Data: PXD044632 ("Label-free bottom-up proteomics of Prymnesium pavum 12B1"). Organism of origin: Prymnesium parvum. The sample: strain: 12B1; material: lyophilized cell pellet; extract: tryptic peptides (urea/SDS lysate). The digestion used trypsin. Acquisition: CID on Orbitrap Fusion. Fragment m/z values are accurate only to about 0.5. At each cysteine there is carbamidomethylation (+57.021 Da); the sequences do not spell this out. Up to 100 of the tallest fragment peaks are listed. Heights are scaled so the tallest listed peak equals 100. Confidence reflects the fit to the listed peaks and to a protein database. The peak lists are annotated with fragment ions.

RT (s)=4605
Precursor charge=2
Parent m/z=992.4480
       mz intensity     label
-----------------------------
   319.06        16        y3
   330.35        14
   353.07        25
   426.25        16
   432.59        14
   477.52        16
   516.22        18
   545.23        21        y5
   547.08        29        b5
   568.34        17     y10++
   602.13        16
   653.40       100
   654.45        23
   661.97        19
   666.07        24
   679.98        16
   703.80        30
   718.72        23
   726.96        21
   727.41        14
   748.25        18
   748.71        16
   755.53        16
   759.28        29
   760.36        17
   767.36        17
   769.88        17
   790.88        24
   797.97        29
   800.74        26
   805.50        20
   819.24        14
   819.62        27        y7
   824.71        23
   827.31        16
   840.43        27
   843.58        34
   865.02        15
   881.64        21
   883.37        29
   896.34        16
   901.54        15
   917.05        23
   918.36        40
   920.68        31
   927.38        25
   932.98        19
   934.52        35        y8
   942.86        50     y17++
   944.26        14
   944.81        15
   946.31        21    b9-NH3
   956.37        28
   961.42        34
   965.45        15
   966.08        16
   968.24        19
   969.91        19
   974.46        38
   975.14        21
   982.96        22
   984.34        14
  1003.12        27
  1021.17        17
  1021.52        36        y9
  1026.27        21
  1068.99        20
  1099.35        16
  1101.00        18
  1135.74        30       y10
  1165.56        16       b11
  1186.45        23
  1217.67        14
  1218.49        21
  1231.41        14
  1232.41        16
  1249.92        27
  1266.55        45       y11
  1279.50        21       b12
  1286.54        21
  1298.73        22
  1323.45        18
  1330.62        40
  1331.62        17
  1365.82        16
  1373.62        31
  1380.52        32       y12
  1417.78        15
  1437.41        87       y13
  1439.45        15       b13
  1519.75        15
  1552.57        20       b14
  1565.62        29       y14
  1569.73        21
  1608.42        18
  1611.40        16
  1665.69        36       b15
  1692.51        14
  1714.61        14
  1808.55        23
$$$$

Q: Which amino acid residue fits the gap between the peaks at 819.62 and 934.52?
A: The gap is 114.90, which matches aspartate (D), residue mass 115.03.

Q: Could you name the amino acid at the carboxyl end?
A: R, that is, arginine.

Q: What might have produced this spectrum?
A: VGYVQGNMNSDNCLLSGR
Posterior probability: 99%
Other contenders: n/a

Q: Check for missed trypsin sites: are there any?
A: Zero missed sites.